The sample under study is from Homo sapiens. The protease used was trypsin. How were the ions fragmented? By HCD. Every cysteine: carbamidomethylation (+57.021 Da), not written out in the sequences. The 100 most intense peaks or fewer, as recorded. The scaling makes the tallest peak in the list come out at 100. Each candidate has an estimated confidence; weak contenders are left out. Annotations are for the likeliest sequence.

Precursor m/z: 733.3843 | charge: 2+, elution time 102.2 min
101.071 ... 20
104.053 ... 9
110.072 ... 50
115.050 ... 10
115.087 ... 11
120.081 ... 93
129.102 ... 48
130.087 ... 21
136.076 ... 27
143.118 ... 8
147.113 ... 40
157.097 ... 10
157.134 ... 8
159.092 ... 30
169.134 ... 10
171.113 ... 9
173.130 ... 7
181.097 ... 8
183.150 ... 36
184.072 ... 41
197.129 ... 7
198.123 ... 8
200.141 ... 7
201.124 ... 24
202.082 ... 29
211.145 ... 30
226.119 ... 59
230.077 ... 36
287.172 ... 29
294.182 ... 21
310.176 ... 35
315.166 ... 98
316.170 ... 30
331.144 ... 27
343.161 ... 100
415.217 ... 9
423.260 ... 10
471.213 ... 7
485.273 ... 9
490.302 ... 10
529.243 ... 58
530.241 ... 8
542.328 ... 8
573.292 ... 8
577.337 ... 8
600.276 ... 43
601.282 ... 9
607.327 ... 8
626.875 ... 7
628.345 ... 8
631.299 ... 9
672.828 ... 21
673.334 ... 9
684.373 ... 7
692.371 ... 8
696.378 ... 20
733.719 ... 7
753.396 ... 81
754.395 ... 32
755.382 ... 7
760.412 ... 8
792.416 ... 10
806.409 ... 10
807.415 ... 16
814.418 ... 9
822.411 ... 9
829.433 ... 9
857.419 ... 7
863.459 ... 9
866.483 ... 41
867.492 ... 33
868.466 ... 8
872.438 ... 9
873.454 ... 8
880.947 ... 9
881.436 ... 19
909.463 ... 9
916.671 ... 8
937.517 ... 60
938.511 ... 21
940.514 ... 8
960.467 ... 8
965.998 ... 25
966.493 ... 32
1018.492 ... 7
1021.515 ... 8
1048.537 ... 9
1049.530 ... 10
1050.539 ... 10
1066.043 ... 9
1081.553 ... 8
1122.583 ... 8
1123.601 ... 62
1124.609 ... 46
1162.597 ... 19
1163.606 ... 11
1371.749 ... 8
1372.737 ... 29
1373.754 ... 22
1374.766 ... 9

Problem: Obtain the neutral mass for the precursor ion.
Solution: 1464.754 Da, where the mass equals 2 times (m/z − 1.00728).

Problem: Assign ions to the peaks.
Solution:
- y1, 147.11
- y2, 310.18
- y3, 423.26
- y5, 696.38
- y6, 753.40
- y7, 866.48
- y8, 937.52
- y9, 1123.60
- b1, 115.05
- b2, 230.08
- b3, 343.16
- b4, 529.24
- b5, 600.28
- y1-H2O, 129.10
- y1-NH3, 130.09
- a2, 202.08
- a3, 315.17
- int(LG-CO), 143.12
- int(LG), 171.11
- int(LGC), 331.14
- imm. Y, 136.08
- imm. W, 159.09
- a3 M+1, 316.17
- b4 M+1, 530.24
- b5 M+1, 601.28
- y6 M+1, 754.40
- y7 M+1, 867.49
- y9 M+1, 1124.61

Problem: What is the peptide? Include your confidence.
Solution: {"(carb)-ADIWALGCLLYK": 0.90}